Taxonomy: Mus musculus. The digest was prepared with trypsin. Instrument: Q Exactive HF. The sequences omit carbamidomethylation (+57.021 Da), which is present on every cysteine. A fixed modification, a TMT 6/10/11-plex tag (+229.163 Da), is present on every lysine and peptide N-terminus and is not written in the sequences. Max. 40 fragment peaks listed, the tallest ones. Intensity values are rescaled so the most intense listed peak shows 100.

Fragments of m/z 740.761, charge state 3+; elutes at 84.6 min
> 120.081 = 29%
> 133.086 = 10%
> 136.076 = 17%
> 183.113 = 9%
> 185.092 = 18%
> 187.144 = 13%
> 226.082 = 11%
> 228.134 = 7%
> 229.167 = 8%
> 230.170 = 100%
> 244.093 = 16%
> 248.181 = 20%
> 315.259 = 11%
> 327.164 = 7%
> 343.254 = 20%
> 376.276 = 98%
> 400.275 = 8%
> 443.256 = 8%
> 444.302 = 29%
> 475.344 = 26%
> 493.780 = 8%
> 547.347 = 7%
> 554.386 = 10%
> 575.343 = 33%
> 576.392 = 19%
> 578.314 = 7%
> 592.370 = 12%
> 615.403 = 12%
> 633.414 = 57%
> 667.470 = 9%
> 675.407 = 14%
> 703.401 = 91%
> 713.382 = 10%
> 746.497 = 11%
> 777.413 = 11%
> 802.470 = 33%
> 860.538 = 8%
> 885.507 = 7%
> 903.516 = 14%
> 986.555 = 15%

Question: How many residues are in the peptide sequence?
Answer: Residue count: 16.

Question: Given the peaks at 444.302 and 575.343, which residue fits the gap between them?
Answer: The difference is 131.041, which corresponds to methionine (M), residue mass 131.040.

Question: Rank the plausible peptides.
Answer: LTMQVTTLNENLGTVK
Certainty: firm, 99%
Next best: none in contention

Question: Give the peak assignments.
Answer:
  230.170 whole tag
  376.276 y1
  703.401 b4
  633.414 y4
  575.343 b3
  802.470 b5
  444.302 b2
  475.344 y2
  343.254 b1
  576.392 y3
  244.093 internal NE
  986.555 b7-H2O
  903.516 b6
  675.407 a4
  615.403 y4-H2O
  315.259 a1
  226.082 internal NE-H2O
  746.497 y5
  860.538 y6
  547.347 a3
  885.507 b6-H2O
  228.134 internal QV

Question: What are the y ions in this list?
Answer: y1, y2, y3, y4, y5 and y6.

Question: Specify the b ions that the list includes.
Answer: b1, b2, b3, b4, b5 and b6.